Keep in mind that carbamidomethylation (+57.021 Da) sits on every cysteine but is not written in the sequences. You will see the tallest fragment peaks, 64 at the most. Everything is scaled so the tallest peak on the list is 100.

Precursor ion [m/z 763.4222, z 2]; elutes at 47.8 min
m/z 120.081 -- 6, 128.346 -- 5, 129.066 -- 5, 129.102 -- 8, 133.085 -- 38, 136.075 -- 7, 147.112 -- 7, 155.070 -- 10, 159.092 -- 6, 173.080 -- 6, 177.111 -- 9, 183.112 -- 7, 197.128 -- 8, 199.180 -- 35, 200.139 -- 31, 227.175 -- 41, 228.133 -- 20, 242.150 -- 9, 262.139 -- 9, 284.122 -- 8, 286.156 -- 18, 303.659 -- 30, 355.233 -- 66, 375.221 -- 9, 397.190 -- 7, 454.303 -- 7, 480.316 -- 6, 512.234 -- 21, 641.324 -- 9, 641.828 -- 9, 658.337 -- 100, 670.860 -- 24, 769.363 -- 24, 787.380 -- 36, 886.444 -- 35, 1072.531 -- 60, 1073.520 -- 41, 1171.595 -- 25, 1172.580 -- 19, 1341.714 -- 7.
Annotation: 129.10 [y1-H2O], 147.11 [y1], 159.09 [imm W], 199.18 [a2], 200.14 [QV-CO internal], 227.18 [b2], 228.13 [QV internal], 242.15 [LQ internal], 262.14 [y2], 284.12 [PAD internal], 286.16 [VW internal], 355.23 [b3], 375.22 [y3], 454.30 [b4], 512.23 [PADLD internal], 658.34 [y6], 769.36 [y7-H2O], 787.38 [y7], 886.44 [y8], 1072.53 [y9], 1171.60 [y10]
Top hit: LLQVWVEPADLDK - near certain
Elemental formula: C71H112N16O21 | Calculated mass: 1524.8188 Da | Precursor error: +7.2 ppm | Residues whose order the peaks leave open: P8-D10

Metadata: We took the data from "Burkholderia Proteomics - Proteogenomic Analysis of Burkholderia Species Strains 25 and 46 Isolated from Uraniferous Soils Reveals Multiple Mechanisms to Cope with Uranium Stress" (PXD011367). The sample comes from Burkholderia sp. H5.7(2011). Experimental condition: strain: SRS-46; genome: SAMN08567954; material: cells; treatment: untreated (no uranium); dose: 0 µM uranium; time: 1 day; medium: 4 M medium with 0.04% yeast extract. Proteins were cut into peptides with trypsin. Note that the instrument was Q Exactive.